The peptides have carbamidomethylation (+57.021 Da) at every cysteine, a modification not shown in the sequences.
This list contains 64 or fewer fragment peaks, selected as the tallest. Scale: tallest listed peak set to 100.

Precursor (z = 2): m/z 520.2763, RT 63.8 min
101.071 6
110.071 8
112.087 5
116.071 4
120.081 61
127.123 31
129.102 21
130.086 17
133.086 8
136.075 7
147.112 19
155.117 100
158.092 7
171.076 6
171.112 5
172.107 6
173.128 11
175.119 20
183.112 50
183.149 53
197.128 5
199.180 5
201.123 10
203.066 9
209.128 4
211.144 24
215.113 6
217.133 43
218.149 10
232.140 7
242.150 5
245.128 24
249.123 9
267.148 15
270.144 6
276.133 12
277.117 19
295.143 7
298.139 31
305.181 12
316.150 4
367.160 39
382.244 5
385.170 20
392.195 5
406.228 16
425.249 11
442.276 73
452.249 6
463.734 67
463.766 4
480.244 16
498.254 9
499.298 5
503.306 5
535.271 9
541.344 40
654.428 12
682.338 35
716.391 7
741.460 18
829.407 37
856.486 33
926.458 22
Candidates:
#1 IPFFETSAK	0.99
PTMs: none
Chemical formula: C50H74N10O14
Calculated monoisotopic mass: 1038.5386 Da
Mass error: -0.5 ppm
Intensity explained: 35%
Bond coverage: 8 of 8
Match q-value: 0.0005
Species: Brugia malayi
Order taken from the database: none
Matched peaks:
120.081  Imm-F
129.102  y1-H2O
130.086  y1-NH3
147.112  y1
183.149  a2
201.123  y2-NH3
211.144  b2
218.149  y2
305.181  y3
392.195  int(PFF)
406.228  y4
463.734  y8^2
535.271  y5
682.338  y6
829.407  y7
926.458  y8

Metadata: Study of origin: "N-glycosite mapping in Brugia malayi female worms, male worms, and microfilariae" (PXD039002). This one is from Brugia malayi. Sample conditions: material: microfilariae; time: microfilariae; treatment: PNGase F deglycosylation in 18O water; extract: total tryptic peptides (no enrichment). Proteins were subjected to digestion with trypsin. The fragmentation method was HCD, and the measurements were made on Q Exactive.